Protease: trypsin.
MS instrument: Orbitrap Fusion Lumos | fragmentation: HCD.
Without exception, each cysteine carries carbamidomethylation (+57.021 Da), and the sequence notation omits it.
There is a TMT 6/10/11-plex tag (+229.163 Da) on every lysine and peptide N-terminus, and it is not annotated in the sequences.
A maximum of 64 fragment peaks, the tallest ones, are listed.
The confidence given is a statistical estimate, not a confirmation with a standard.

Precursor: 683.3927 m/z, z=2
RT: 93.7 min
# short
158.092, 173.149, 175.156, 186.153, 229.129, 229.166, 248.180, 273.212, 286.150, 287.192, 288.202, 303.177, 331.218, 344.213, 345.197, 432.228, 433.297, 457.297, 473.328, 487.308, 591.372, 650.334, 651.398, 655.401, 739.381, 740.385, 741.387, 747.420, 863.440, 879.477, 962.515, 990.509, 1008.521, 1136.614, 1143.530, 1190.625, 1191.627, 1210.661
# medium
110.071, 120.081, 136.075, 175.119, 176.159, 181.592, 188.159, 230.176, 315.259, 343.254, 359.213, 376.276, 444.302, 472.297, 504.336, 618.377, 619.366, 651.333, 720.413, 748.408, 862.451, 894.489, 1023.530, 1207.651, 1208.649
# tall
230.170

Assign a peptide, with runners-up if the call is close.
* LEFENQK (prob. 99%)

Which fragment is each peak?
- 230.170: tag ion
- 472.297: b(2)
- 376.276: y(1)
- 343.254: b(1)
- 315.259: a(1)
- 748.408: b(4)
- 444.302: a(2)
- 618.377: y(3)
- 619.366: b(3)
- 862.451: b(5)
- 504.336: y(2)
- 894.489: y(5)
- 720.413: a(4)
- 1023.530: y(6)
- 120.081: imm(F)
- 591.372: a(3)
- 747.420: y(4)
- 990.509: b(6)
- 487.308: y(2)-NH3
- 962.515: a(6)